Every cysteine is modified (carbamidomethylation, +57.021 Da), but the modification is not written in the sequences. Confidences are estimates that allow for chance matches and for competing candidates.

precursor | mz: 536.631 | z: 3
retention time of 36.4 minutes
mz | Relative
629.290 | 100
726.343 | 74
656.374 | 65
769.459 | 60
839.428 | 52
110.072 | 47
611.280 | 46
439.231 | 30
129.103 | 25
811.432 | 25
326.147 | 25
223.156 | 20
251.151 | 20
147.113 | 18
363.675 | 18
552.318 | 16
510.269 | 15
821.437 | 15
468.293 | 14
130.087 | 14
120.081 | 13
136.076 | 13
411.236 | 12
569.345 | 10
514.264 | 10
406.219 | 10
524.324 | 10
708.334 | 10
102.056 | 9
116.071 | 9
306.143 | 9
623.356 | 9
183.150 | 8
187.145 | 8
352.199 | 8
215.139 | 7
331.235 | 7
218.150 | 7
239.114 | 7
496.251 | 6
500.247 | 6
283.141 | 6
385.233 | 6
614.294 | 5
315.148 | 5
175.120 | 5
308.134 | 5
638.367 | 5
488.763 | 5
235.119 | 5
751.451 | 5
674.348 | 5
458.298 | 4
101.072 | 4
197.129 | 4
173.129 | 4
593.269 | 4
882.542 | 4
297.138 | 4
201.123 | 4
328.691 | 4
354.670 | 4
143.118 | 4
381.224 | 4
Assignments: y1+ (147.113) | y2+ (218.150) | y3+ (331.235) | y4+ (468.293) | y5+ (569.345) | y6+ (656.374) | y6++ (328.691) | y7+ (769.459) | y7++ (385.233) | y8+ (882.542) | b4+ (514.264) | b5+ (629.290) | b5++ (315.148) | b6+ (726.343) | b6++ (363.675) | b7+ (839.428) | y1-H2O+ (129.103) | y1-NH3+ (130.087) | y2-NH3+ (201.123) | y5-NH3+ (552.318) | y6-H2O+ (638.367) | y7-H2O+ (751.451) | b3-H2O+ (381.224) | b4-H2O+ (496.251) | b5-H2O+ (611.280) | b5-H2O++ (306.143) | b6-H2O+ (708.334) | b6-H2O++ (354.670) | a1+ (102.056) | a2+ (215.139) | a7+ (811.432) | HL-CO internal (223.156) | TH internal (239.114) | HL internal (251.151) | STH-H2O internal (308.134) | STH internal (326.147) | THL internal (352.199) | ISTH internal (439.231) | LRDD internal (500.247) | imm(H) (110.072)
Interpretation: ELRDDPIISTHLAK 99%
Calculated mass: 1606.8679 Da | Matched intensity: 82% | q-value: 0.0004 | From protein: 26S proteasome non-ATPase regulatory subunit 11 (PSMD11, O00231) | Protein's organism: Homo sapiens | Observed mass: 1606.871 Da | Specificity: one end was not made by the enzyme | Order not shown by the fragments: E1-D4

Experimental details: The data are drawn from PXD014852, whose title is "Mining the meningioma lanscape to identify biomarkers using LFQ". The sample was sourced from Homo sapiens. Conditions of this sample: material: brain tumor tissue; clinical group: meningioma. Digested with trypsin. MS2 spectra: HCD, acquired on Q Exactive.